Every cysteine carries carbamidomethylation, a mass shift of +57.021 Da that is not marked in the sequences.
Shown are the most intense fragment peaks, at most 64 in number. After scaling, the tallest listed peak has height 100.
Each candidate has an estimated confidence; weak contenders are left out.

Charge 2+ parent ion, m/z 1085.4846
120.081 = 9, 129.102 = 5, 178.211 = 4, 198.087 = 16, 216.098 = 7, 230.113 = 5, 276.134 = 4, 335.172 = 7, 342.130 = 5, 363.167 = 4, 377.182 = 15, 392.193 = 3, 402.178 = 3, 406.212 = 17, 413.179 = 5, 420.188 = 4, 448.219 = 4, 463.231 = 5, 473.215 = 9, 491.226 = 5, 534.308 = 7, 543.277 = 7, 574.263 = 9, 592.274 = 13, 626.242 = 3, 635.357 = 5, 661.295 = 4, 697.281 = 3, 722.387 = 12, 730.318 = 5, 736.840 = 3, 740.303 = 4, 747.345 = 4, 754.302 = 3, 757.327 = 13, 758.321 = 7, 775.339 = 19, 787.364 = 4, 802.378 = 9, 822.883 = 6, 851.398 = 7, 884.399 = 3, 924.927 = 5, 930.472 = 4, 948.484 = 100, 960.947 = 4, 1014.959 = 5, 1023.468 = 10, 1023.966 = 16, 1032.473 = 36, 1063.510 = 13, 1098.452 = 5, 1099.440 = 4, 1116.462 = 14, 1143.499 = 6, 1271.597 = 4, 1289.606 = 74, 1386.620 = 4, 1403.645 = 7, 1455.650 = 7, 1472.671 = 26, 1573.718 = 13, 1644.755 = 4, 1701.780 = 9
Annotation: none
Rank 1: unknown

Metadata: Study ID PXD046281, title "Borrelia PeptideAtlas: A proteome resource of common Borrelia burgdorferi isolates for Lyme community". Sample: Borreliella burgdorferi. Conditions of this sample: run type: fraction series; strain: B31-5A4; extract: total proteome, high pH reversed-phase fractionation; fraction: fraction 10.